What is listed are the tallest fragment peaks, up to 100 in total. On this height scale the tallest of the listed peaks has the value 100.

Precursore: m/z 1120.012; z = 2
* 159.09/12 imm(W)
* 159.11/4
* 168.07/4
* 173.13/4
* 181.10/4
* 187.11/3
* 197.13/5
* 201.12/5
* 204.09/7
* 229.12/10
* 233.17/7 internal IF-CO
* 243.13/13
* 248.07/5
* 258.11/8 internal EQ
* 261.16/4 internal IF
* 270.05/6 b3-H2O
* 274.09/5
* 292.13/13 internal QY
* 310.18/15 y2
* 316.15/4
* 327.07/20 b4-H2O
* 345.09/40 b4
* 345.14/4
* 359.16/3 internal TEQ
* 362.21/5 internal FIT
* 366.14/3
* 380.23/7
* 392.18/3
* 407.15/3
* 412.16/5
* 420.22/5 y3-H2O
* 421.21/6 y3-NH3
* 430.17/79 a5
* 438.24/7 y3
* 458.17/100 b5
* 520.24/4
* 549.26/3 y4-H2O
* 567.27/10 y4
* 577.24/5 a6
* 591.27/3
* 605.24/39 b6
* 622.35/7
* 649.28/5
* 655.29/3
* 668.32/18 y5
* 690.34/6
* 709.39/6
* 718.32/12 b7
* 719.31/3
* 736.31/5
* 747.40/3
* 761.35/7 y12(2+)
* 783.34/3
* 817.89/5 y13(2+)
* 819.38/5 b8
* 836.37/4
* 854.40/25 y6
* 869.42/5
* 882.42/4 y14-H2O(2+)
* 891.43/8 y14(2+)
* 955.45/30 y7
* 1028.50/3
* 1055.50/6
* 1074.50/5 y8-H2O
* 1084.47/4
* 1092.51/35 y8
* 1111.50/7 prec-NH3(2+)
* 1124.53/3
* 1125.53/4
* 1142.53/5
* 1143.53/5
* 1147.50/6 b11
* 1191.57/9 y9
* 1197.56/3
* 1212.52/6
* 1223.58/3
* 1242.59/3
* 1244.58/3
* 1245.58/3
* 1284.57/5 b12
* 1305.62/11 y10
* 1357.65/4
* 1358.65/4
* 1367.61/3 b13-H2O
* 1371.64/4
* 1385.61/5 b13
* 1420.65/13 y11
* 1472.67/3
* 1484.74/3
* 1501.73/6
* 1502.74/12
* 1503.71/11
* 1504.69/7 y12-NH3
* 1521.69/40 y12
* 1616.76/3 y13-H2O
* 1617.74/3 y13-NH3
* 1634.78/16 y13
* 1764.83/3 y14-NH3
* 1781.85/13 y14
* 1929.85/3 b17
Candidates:
1) C(pyrocam)GSGIFITDNVHTWTEQYK 0.70
2) another sequence or form 0.30
Neutral mass: 2238.009 Da

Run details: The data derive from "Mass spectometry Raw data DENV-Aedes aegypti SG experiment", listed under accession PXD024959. Species in the dataset: Aedes aegypti and Dengue virus. The digest was prepared with trypsin.